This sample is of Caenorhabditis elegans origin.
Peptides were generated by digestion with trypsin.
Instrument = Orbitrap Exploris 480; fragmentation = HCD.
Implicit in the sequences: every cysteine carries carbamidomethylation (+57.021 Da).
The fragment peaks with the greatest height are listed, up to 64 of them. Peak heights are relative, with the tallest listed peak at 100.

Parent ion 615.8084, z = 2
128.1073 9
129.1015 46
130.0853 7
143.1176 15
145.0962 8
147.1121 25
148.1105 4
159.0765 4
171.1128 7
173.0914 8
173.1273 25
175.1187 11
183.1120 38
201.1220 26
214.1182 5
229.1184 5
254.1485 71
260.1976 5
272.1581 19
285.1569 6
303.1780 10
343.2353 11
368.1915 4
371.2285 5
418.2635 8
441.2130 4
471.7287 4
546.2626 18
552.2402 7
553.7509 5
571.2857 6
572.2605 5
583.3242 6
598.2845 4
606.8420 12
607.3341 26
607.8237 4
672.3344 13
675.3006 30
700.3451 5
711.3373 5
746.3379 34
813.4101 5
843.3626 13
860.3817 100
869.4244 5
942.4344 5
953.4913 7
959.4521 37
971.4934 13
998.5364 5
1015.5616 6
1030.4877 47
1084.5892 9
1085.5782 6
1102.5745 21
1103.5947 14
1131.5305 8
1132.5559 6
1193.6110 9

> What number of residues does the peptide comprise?
Its length is 11 residues.

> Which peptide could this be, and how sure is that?
VTAVNAENEQR (near certain)

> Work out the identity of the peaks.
{"860.3817": "y(7)", "254.1485": "b(3)-H2O", "1030.4877": "y(9)", "183.1120": "b(2)-H2O", "959.4521": "y(8)", "746.3379": "y(6)", "675.3006": "y(5)", "201.1220": "b(2)", "173.1273": "a(2)", "272.1581": "b(3)", "546.2626": "y(4)", "143.1176": "AV-CO internal", "843.3626": "y(7)-NH3", "175.1187": "y(1)", "343.2353": "a(4)", "303.1780": "y(2)", "173.0914": "TA internal", "1131.5305": "y(10)", "145.0962": "TA-CO internal", "171.1128": "AV internal", "285.1569": "AVN internal", "371.2285": "b(4)", "942.4344": "y(8)-NH3", "214.1182": "VN internal"}

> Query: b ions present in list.
b2, b3 and b4.

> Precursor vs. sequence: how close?
Referenced to the computed m/z of 615.8073, the error is +1.8 ppm.

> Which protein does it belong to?
TPR_MLP1_2 domain-containing protein (npp-21, Q5WRT9), residues 693 to 703.

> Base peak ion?
m/z 860.3817 represents y(7), namely the last 7 residues (NAENEQR), charge 1+.